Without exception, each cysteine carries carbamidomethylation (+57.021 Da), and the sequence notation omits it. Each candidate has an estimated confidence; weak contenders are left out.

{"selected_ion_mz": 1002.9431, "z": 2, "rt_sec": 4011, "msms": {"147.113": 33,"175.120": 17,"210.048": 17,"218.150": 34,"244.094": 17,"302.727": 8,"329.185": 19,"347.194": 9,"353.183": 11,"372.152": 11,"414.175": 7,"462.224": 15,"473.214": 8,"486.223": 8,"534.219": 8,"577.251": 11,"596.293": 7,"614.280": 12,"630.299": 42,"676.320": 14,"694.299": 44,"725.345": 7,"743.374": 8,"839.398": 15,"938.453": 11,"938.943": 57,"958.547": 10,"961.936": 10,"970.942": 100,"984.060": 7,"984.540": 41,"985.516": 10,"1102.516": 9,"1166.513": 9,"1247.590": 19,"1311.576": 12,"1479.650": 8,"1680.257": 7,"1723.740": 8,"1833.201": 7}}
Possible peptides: {"RFM[Oxidation]QDPM[Oxidation]EVYVDDEAK": "99%"}
Formula: C85H129N21O31S2; Precursor error: +5.6 ppm; From protein: Spliceosome RNA helicase DDX39B homolog (hel-1, Q18212); Species: Caenorhabditis elegans; Neutral mass: 2003.872 Da
Annotated peaks:
* 147.11 = y1
* 218.15 = y2
* 347.19 = y3
* 462.22 = y4
* 577.25 = y5
* 676.32 = y6
* 938.45 = y8
* 1311.58 = y11
* 694.30 = b5
* 534.22 = b8(2+)
* 1166.51 = b9
* 329.19 = y3-H2O
* 1247.59 = y11-CH4SO
* 630.30 = b5-CH4SO
* 1723.74 = b14-CH4SO
* 970.94 = precursor-CH4SO(2+)

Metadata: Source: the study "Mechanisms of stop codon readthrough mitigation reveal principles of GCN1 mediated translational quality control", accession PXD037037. The study covers Caenorhabditis elegans and Homo sapiens. Protease for the digest: trypsin. How were the spectra acquired? On Q Exactive HF, using HCD.